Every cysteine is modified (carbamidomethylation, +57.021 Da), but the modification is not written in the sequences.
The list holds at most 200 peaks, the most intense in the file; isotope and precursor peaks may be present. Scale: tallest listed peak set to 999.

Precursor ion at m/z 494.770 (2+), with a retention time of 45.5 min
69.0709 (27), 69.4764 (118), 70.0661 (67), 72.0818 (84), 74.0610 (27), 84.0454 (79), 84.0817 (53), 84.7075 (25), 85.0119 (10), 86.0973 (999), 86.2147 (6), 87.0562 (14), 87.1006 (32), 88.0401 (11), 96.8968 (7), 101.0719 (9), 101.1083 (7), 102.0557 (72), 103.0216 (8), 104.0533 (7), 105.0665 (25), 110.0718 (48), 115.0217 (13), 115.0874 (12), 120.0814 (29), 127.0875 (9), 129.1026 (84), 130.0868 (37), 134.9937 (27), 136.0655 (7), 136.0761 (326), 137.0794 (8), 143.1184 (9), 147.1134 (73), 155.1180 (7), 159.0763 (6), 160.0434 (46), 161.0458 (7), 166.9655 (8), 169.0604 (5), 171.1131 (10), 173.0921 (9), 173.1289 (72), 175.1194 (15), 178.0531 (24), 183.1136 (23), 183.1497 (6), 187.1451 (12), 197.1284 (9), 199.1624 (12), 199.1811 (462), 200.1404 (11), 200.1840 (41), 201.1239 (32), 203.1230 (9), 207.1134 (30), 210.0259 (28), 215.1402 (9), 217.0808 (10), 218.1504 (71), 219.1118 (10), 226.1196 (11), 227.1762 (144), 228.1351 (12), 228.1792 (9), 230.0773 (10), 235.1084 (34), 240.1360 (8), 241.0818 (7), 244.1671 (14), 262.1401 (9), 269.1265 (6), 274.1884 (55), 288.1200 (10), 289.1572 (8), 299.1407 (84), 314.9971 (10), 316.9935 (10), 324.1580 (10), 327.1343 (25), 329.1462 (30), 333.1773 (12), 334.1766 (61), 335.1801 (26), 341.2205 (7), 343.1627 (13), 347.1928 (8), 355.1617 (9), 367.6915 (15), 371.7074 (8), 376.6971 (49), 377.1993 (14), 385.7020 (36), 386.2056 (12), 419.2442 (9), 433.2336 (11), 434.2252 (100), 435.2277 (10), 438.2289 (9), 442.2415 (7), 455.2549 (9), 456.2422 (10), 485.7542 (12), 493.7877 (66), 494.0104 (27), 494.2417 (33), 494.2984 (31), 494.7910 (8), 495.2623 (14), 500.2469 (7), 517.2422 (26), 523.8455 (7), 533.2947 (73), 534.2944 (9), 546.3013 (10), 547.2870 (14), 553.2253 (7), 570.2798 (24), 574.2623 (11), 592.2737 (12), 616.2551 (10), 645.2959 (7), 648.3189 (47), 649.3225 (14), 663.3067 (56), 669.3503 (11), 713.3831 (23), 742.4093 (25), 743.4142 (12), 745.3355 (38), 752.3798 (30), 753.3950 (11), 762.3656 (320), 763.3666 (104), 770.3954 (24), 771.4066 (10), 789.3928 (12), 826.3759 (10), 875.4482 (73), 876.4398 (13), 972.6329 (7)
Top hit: ILNDVSQ(+0.98)AK [98%]
Modified residues: deamidation on Q7 | Monoisotopic mass: 987.5237 Da | Protein's organism: Mus musculus | Precursor neutral mass: 987.525 Da
Annotation: y_1 (147.1134), y_2 (218.1504), y_3 (347.1928), y_4 (434.2252), y_5 (533.2947), y_6 (648.3189), y_7 (762.3656), y_8 (875.4482), y_8++ (438.2289), b_2 (227.1762), b_3 (341.2205), b_4 (456.2422), y_1-H2O (129.1026), y_1-NH3 (130.0868), y_2-H2O (200.1404), y_2-NH3 (201.1239), y_7-NH3 (745.3355), a_2 (199.1811), internal SQ(+0.98) (217.0808), internal LN (228.1351), internal ND (230.0773), internal SQ(+0.98)A (288.1200), internal NDV (329.1462), internal LND (343.1627), imm(V) (72.0818), imm(K-NH3) (84.0817), imm(L/I) (86.0973), imm(N) (87.0562), imm(D) (88.0401), imm(K) (101.1083), imm(L/I) iso1 (87.1006), a_2 iso1 (200.1840), b_2 iso1 (228.1792), y_4 iso1 (435.2277), y_5 iso1 (534.2944), y_6 iso1 (649.3225), y_7 iso1 (763.3666)

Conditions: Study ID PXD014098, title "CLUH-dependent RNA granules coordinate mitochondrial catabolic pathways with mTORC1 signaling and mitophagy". The sample originates from Mus musculus. Experimental condition: material: primary hepatocytes; genotype: liver-specific Cluh knockout. The digestion used trypsin. MS/MS on Q Exactive, fragmentation by HCD.